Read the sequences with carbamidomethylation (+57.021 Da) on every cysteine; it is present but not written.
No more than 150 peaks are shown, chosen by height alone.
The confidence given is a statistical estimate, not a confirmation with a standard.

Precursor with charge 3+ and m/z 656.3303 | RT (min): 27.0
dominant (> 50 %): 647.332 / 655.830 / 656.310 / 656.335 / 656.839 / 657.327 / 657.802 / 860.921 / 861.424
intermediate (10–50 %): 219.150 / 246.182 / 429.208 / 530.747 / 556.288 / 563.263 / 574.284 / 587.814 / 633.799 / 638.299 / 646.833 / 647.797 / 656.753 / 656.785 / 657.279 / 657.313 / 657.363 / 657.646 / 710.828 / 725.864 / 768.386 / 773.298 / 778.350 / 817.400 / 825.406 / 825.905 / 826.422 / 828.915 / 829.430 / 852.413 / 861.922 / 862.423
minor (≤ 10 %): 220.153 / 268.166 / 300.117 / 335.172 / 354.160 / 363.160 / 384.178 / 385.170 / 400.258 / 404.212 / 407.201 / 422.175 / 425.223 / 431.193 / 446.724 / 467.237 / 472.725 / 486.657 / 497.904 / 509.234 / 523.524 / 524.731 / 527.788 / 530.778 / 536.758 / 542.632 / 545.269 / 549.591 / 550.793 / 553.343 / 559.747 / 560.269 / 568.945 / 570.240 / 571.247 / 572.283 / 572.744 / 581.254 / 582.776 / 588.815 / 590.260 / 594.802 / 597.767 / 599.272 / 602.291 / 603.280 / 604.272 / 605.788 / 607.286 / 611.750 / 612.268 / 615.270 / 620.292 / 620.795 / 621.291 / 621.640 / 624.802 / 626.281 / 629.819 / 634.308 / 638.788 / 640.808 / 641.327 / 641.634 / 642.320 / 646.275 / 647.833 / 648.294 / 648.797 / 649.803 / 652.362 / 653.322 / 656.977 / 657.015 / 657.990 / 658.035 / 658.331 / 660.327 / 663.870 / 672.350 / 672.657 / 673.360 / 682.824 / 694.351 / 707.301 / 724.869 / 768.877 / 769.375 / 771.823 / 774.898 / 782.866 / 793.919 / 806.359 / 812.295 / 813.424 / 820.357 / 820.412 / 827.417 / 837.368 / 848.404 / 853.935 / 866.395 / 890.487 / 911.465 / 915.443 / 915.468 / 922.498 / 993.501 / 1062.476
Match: FVANSGVAEVKLEM(ox)DDVK 90%
Modifications: oxidation on M14
Chemical formula: C85H139N21O30S
Error: -1.4 ppm
Share of listed intensity explained: 21%
Cleavages seen: 6 of 17
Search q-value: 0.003
Neutral mass: 1965.969 Da
Order taken from the database: F1-V2, G6-V10, K11-D16, V17-K18
Peak identities:
219.150	a2
246.182	y2
574.284	y16+++
656.335	precursor+++
724.869	y13++
768.386	y14++
825.406	y15++
825.905	y15++ M+1
860.921	y16++
861.424	y16++ M+1
861.922	y16++ M+2
862.423	y16++ M+3
993.501	y8

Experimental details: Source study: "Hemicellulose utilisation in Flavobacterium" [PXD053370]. Species of origin: Flavobacterium sp. F52. Recorded for this sample: material: whole cells; medium: minimal A medium with glucose. Cleaved with trypsin. Instrument used: Orbitrap Fusion.